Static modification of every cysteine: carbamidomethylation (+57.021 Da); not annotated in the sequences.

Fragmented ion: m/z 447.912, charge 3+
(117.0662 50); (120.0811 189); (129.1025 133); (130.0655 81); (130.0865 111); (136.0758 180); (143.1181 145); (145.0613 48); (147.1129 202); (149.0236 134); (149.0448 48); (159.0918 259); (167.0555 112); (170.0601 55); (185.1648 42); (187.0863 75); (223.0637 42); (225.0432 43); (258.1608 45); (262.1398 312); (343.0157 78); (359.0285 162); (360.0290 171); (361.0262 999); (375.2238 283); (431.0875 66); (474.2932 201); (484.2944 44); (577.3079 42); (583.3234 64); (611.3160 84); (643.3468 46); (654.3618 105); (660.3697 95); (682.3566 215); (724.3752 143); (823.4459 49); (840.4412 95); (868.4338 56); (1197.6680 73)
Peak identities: 147.11 [y1 +K], 262.14 [y2 +D], 375.22 [y3 +L], 474.29 [y4 +V], 660.37 [y5 +W], 611.32 [b5], 682.36 [b6 +A], 868.43 [b7 +W], 129.10 [y1-H2O], 130.09 [y1-NH3], 643.35 [y5-NH3], 583.32 [y9-H2O++], 654.36 [a6], 840.44 [a7], 120.08 [imm. F], 136.08 [imm. Y], 159.09 [imm. W]
First choice: ASFK[Methyl]YAWVLDK
Confidence in the match: 0.80
Runners-up: something else, 0.20

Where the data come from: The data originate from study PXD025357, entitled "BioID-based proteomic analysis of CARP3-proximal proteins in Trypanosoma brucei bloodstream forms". Organism of origin: Trypanosoma brucei. Proteolytic enzyme: trypsin. Analysis was carried out on Q Exactive. Peaks come from MaxQuant's processed lists, in which most multiply charged fragments are given as 1+.